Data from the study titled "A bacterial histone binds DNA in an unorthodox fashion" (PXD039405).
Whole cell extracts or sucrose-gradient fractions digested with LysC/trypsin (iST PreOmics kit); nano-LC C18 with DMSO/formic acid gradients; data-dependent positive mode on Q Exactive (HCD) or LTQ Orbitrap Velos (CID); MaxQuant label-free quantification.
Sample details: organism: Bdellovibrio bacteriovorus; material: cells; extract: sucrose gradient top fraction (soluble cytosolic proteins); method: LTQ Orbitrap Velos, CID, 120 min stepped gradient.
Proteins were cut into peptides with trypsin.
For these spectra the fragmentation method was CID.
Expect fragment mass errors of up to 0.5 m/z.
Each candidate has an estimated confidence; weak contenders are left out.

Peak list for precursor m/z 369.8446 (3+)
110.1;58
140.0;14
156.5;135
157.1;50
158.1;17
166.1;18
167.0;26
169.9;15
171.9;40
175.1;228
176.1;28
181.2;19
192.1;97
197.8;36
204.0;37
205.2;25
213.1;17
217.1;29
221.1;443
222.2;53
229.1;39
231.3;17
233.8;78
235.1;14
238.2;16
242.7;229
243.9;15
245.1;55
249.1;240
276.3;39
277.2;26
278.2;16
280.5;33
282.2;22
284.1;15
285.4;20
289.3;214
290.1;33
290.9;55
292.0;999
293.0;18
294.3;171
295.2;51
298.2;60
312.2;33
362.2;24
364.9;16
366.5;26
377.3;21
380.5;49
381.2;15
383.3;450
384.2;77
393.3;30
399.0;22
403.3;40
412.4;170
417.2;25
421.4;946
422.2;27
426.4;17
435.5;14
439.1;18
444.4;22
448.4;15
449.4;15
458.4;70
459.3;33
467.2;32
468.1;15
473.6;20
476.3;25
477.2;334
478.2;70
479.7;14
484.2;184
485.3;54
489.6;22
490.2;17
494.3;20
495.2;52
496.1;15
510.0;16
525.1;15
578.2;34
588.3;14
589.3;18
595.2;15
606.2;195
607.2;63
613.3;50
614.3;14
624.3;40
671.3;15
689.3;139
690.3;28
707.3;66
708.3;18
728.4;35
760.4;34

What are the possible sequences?
EHLDETAHR
Probability: 0.99

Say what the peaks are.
[(110.1, "imm H"), (175.1, "y1"), (192.1, "y3++"), (242.7, "y4++"), (249.1, "b2-H2O"), (294.3, "y2-H2O"), (312.2, "y2"), (383.3, "y3"), (384.2, "y3 isotope"), (412.4, "y7-H2O++"), (421.4, "y7++"), (477.2, "b4-H2O"), (478.2, "b4-H2O isotope"), (484.2, "y4"), (485.3, "y4 isotope"), (495.2, "b4"), (496.1, "b4 isotope"), (606.2, "b5-H2O"), (607.2, "b5-H2O isotope"), (613.3, "y5"), (614.3, "y5 isotope"), (624.3, "b5"), (728.4, "y6")]

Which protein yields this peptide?
Glutamine--tRNA ligase (glnS, Q6MN89, Bdellovibrio bacteriovorus), residues 343 to 351.

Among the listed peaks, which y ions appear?
y1, y2, y3, y4, y5, y6 and y7.